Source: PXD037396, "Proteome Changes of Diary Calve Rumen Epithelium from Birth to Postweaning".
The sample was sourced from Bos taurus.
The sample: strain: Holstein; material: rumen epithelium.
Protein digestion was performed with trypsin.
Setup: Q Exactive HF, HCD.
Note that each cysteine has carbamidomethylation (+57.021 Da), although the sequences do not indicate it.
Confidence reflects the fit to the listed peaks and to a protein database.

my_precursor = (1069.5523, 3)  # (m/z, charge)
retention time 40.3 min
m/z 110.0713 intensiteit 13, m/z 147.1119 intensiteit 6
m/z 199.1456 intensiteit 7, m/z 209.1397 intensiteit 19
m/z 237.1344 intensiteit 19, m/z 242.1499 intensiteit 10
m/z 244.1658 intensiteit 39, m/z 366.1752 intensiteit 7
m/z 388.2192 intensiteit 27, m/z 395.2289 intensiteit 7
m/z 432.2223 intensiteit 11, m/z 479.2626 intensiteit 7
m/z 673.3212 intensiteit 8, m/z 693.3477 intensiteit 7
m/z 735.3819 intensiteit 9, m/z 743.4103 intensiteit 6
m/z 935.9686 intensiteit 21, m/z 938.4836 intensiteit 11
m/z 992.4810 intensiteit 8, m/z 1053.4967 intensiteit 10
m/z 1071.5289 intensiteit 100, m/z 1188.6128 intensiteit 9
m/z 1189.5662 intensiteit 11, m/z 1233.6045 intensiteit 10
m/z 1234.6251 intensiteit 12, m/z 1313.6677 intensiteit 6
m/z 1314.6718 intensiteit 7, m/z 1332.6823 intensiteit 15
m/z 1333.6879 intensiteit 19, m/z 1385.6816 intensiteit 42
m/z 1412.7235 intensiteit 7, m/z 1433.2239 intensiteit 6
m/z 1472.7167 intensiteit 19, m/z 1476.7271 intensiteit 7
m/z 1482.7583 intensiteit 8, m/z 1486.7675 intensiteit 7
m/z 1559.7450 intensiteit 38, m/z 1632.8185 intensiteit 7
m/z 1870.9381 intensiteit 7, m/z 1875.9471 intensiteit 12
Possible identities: {"HVELQQQELQVPEVHVELQQQESQVPK": "99%"}
Molecular formula: C139H224N40O47
Precursor mass error: -0.5 ppm
Intensity explained: 56%
Backbone bonds with an ion: 13 of 26
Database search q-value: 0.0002
Protein: IVL protein (IVL, A6QNU2)
Protein positions: 269-295
Species: Bos taurus
Observed mass: 3205.635 Da
Residues the ladder does not order: H1-V2, L9-Q10, P12-H15, E17-L18, Q19-V25
Explained peaks:
m/z 110.0713 intensiteit 13 [immonium H], m/z 147.1119 intensiteit 6 [y1]
m/z 199.1456 intensiteit 7 [unassigned], m/z 209.1397 intensiteit 19 [a2]
m/z 237.1344 intensiteit 19 [b2], m/z 242.1499 intensiteit 10 [int LQ]
m/z 244.1658 intensiteit 39 [y2], m/z 366.1752 intensiteit 7 [b3]
m/z 388.2192 intensiteit 27 [unassigned], m/z 395.2289 intensiteit 7 [unassigned]
m/z 432.2223 intensiteit 11 [b7(2+)], m/z 479.2626 intensiteit 7 [b4]
m/z 673.3212 intensiteit 8 [unassigned], m/z 693.3477 intensiteit 7 [unassigned]
m/z 735.3819 intensiteit 9 [b6], m/z 743.4103 intensiteit 6 [unassigned]
m/z 935.9686 intensiteit 21 [unassigned], m/z 938.4836 intensiteit 11 [b16-18(2+)]
m/z 992.4810 intensiteit 8 [b8], m/z 1053.4967 intensiteit 10 [unassigned]
m/z 1071.5289 intensiteit 100 [y9], m/z 1188.6128 intensiteit 9 [unassigned]
m/z 1189.5662 intensiteit 11 [unassigned], m/z 1233.6045 intensiteit 10 [b10]
m/z 1234.6251 intensiteit 12 [unassigned], m/z 1313.6677 intensiteit 6 [y11]
m/z 1314.6718 intensiteit 7 [b11-18], m/z 1332.6823 intensiteit 15 [b11]
m/z 1333.6879 intensiteit 19 [b11 13C], m/z 1385.6816 intensiteit 42 [unassigned]
m/z 1412.7235 intensiteit 7 [y12], m/z 1433.2239 intensiteit 6 [unassigned]
m/z 1472.7167 intensiteit 19 [unassigned], m/z 1476.7271 intensiteit 7 [unassigned]
m/z 1482.7583 intensiteit 8 [unassigned], m/z 1486.7675 intensiteit 7 [unassigned]
m/z 1559.7450 intensiteit 38 [unassigned], m/z 1632.8185 intensiteit 7 [unassigned]
m/z 1870.9381 intensiteit 7 [unassigned], m/z 1875.9471 intensiteit 12 [b16-18]